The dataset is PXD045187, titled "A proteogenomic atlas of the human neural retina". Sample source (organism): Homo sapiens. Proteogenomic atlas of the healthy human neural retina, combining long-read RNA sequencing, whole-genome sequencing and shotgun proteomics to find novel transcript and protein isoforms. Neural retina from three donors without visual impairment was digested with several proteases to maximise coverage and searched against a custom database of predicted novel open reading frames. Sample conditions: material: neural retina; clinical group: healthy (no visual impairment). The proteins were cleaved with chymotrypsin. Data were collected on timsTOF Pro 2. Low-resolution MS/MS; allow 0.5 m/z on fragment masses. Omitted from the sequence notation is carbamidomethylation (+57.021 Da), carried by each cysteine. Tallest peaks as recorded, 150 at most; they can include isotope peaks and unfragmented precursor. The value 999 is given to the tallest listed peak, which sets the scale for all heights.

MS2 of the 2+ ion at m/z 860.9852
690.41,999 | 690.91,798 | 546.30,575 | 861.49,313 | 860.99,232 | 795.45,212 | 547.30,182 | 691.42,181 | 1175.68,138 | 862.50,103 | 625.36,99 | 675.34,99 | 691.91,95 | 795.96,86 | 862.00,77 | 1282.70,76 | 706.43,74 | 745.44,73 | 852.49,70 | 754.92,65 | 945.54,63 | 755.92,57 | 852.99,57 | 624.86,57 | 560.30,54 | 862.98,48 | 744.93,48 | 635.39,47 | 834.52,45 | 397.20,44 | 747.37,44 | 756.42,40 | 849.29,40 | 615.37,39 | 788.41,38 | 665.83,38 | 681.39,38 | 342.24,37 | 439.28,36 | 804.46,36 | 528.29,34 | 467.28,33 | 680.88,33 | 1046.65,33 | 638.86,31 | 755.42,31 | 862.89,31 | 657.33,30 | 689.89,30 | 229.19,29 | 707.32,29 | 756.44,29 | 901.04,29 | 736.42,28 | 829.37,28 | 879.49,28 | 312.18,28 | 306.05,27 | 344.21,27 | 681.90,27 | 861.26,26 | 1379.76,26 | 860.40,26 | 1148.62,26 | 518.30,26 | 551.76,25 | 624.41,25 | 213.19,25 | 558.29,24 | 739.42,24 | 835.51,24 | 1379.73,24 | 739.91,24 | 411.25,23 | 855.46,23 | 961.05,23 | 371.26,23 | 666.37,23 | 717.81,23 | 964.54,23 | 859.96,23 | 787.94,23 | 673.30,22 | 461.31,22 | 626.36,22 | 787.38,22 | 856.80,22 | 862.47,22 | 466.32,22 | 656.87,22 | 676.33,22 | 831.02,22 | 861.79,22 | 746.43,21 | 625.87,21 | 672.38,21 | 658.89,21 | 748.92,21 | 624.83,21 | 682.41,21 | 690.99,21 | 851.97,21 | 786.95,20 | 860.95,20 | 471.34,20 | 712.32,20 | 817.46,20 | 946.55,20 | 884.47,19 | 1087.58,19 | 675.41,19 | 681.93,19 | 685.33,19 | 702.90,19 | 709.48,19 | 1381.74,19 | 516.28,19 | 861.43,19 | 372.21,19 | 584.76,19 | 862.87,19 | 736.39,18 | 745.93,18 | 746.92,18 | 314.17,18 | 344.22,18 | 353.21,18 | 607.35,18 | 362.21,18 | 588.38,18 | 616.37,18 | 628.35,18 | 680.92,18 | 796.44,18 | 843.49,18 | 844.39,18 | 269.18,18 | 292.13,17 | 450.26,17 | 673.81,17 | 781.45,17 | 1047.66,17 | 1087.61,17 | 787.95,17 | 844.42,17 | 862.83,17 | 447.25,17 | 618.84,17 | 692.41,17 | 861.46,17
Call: LVEPPVAKVLEPSETL (confidence 0.99)
PTMs: none
Theoretical neutral mass: 1719.9659 Da
Error: -5.8 ppm
Intensity explained: 36%
From protein: Protein SON (SON, P18583)
Specificity: one end was not made by the enzyme
Marked peaks: b2 = 213.19; b3 = 342.24; y3-H2O = 344.21; a4 = 411.25; b4 = 439.28; b5-H2O = 518.30; y5-H2O = 528.29; y5 = 546.30; y5 iso1 = 547.30; b6 = 635.39; y6-H2O = 657.33; y6 = 675.34; y13++ = 690.41; b7 = 706.43; b7 iso1 = 707.32; y7 = 788.41; b15++ or y15-H2O++ = 795.45; b8 = 834.52; b8 iso1 = 835.51; b10 = 1046.65; b10 iso1 = 1047.66; b11 = 1175.68; y12 = 1282.70; y13 = 1379.76